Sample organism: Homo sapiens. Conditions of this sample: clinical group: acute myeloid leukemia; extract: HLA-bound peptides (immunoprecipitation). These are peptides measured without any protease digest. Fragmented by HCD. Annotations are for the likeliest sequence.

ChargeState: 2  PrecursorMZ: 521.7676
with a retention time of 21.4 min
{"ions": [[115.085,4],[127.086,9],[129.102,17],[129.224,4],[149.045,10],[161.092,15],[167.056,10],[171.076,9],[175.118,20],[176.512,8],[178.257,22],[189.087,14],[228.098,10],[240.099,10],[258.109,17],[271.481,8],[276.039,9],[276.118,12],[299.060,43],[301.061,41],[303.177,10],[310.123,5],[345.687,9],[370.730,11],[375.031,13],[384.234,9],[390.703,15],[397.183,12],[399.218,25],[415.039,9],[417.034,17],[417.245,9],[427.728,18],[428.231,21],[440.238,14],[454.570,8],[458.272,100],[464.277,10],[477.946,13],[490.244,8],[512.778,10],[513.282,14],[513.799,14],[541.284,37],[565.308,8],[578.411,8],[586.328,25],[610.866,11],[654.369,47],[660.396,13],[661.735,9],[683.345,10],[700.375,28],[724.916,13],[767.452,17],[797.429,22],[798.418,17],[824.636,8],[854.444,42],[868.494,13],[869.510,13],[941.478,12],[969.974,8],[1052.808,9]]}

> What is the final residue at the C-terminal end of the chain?
Arginine, R.

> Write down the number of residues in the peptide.
Peptide length = 10 residues.

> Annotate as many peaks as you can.
175.118,y1 +R
458.272,y4 +PSV
586.328,y5 +Q
700.375,y6 +N
797.429,y7 +P
399.218,y7^2
854.444,y8 +G
427.728,y8^2
941.478,y9 +S
189.087,b2 +TS
683.345,y6-NH3
390.703,y7-NH3^2
171.076,b2-H2O
228.098,b3-H2O
161.092,a2
397.183,internal GPNQ

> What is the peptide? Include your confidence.
TSGPNQPSVR - 0.99